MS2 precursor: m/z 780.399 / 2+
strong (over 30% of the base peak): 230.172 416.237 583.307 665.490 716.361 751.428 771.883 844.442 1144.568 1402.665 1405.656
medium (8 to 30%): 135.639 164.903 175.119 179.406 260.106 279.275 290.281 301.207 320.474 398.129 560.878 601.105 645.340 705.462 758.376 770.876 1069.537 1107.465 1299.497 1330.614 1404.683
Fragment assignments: 175.119: y1; 230.172: whole tag; 260.106: int. QM; 301.207: b1; 416.237: b2; 645.340: b4; 716.361: y6; 771.883: p-17^2+; 844.442: b6; 1069.537: b8; 1144.568: y10
Interpretation: (tmt)-ADTQAQPQMQGR (fairly high)
Elemental formula: C60[13C]4H107N20[15N]O22S
Intensity explained: 50%
Protein's organism: Mus musculus
Residues whose order the peaks leave open: T3-Q4, A5-Q6, P7-Q8, M9-G11

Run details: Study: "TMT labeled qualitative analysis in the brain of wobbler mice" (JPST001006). The sample comes from Mus musculus. Experimental condition: material: brain; tmt mix: wobbler and wild type; fraction: 12. The proteins had been digested by trypsin. For these measurements the instrument was Q Exactive.